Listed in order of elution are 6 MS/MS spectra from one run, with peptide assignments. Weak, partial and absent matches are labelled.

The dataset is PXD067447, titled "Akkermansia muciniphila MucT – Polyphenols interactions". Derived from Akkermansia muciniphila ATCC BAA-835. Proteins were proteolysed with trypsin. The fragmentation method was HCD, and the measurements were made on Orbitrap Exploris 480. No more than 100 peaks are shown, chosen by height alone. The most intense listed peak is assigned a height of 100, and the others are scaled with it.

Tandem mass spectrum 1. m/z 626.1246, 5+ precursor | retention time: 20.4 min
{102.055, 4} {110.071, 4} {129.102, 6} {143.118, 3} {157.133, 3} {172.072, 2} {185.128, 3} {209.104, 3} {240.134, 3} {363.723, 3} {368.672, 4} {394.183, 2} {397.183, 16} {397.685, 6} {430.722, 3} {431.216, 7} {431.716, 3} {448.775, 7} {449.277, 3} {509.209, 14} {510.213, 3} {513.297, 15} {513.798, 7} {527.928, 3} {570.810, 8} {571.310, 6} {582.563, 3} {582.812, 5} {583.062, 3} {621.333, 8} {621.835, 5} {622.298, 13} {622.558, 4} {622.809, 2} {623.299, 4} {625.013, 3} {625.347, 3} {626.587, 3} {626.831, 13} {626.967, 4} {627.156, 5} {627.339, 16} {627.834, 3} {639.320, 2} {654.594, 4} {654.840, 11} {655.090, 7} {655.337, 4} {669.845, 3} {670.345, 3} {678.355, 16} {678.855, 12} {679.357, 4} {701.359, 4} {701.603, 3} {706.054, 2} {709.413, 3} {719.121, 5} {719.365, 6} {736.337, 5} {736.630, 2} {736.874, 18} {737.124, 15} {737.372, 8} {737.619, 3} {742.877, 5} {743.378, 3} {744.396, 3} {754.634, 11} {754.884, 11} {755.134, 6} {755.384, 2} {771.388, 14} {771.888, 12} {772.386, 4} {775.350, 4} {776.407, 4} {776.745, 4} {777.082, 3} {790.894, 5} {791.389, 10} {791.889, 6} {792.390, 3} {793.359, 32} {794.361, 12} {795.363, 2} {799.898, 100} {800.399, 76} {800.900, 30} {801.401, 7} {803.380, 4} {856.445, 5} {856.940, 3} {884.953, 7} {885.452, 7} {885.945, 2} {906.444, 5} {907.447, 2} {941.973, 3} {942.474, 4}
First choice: no confident match
Seems to contain ions of: HAGQDLNGIGGENTDEGLPVRAAGR, charge 4, m/z 626.81; its peaks: b2+ 209.104; b4+ 394.183; b5+ 509.209; b6+ 622.298; b7+ 736.337; b8+ 793.359; b9+ 906.444

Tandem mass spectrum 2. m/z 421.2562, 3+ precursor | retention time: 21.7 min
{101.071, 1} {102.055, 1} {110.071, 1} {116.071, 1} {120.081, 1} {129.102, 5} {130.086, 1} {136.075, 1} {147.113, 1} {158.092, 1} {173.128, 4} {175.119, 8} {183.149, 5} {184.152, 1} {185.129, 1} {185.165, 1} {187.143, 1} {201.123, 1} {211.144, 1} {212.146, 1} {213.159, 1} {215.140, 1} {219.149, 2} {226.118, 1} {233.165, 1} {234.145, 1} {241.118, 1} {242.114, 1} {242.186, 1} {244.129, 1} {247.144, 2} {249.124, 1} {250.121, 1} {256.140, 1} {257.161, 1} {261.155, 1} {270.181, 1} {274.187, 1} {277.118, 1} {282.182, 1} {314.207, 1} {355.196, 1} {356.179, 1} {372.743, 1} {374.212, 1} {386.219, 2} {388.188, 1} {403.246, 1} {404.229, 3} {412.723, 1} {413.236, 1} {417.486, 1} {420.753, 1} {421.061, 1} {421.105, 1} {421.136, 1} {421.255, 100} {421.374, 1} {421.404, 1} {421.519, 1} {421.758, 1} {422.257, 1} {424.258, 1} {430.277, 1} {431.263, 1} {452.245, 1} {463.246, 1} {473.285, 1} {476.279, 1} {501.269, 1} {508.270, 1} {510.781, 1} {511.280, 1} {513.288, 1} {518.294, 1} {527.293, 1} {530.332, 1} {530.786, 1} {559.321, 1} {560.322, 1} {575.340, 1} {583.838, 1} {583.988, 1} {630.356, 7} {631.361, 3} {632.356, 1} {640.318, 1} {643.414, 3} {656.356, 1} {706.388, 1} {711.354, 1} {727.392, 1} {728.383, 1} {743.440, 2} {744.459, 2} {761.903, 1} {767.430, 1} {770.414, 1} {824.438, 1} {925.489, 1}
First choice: none found
Seems to contain ions of: KEFILKTLAEHGAAR, charge 4, m/z 421.74; its peaks: y1+ 175.119; y4+ 374.212; b4+ 518.294; y6+ 640.318; y7+ 711.354; y8+ 824.438; y9+ 925.489

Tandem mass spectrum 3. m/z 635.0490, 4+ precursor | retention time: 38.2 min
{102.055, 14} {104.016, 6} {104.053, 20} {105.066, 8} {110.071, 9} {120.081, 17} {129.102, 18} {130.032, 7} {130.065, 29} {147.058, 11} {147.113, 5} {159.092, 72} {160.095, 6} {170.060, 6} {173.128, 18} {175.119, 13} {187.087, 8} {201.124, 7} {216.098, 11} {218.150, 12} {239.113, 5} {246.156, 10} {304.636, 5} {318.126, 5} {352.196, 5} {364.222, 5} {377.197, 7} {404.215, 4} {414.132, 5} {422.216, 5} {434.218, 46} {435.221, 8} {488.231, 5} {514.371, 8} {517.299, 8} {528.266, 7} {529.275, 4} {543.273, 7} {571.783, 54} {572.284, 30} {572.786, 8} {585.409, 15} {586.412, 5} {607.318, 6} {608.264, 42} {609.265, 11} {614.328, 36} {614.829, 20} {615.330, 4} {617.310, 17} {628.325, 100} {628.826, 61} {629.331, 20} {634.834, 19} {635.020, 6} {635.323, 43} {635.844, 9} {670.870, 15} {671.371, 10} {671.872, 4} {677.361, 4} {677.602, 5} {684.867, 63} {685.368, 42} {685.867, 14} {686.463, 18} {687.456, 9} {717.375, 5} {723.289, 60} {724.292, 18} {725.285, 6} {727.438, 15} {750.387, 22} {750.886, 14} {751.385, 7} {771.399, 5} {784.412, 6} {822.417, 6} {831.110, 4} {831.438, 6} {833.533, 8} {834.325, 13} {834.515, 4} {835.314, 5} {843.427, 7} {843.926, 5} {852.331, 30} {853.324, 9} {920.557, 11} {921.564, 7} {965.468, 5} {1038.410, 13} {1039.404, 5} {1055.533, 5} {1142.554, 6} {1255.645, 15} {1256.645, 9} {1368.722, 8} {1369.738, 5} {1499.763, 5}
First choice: no reliable match

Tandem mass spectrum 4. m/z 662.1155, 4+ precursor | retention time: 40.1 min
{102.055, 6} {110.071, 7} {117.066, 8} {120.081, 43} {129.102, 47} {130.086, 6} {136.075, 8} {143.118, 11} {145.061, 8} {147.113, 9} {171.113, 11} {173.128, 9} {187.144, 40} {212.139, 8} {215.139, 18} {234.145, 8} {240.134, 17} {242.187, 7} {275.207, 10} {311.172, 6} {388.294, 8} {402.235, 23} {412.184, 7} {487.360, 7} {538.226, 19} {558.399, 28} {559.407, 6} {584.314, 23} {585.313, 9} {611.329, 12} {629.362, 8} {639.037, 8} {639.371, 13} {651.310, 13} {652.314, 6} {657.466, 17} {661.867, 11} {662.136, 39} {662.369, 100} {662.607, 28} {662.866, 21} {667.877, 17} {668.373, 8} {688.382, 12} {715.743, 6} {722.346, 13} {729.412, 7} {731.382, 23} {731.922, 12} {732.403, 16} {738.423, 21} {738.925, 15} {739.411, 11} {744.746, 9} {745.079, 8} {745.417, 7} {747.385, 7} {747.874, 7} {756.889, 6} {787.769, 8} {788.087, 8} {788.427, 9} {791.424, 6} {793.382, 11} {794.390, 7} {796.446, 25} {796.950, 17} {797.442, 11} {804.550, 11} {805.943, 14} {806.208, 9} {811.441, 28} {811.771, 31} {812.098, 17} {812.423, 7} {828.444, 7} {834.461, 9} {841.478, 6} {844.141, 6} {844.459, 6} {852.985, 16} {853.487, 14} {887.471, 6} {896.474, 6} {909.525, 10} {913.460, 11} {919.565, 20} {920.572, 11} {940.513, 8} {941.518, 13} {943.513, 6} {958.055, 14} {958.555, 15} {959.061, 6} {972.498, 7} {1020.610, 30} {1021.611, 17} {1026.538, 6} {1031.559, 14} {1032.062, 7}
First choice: unidentified

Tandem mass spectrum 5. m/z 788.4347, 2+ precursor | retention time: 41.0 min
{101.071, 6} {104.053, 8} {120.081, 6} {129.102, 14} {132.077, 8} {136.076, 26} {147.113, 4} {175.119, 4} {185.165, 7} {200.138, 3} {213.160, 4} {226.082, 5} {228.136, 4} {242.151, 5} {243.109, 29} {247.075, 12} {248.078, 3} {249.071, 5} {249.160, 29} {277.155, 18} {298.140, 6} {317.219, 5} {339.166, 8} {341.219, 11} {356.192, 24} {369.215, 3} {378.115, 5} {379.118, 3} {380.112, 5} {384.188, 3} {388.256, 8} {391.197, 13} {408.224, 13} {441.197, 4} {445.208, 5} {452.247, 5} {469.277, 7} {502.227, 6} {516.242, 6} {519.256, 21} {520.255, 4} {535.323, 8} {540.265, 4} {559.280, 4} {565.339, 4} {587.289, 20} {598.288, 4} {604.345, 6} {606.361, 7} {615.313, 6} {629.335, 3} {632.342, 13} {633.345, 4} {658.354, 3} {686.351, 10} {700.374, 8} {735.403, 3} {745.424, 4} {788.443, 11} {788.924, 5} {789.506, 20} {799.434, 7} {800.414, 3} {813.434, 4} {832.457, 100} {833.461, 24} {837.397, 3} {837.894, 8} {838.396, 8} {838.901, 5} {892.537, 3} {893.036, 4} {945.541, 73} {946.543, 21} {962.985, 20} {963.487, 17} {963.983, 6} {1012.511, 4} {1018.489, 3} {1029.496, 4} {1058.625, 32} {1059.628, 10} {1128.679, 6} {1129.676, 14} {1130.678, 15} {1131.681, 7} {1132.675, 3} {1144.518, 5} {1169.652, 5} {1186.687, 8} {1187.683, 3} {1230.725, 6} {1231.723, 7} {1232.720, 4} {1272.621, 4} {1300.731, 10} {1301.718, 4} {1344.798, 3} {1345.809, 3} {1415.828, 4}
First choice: no peptide assigned

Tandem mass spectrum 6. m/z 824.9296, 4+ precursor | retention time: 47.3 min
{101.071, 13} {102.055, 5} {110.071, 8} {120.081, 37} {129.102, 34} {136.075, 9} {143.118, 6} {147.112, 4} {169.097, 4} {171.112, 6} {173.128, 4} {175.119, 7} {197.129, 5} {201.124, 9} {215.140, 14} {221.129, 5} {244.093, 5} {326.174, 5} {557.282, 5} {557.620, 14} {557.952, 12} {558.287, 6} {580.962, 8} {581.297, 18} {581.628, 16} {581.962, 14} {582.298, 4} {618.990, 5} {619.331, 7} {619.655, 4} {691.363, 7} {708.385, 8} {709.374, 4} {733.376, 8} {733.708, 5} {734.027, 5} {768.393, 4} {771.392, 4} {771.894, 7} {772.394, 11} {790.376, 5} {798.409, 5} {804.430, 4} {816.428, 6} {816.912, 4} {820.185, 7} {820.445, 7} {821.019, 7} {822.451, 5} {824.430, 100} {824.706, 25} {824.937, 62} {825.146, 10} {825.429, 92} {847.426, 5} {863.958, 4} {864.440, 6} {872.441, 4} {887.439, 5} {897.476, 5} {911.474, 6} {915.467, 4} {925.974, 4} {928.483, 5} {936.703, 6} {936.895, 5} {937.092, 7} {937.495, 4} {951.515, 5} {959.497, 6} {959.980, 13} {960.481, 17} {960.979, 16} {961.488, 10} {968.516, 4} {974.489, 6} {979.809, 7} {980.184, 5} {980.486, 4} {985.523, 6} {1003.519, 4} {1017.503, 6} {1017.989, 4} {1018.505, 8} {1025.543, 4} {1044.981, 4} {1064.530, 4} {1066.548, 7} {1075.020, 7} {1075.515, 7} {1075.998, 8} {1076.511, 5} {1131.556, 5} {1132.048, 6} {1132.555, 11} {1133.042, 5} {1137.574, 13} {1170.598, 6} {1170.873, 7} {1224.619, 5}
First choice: no peptide assigned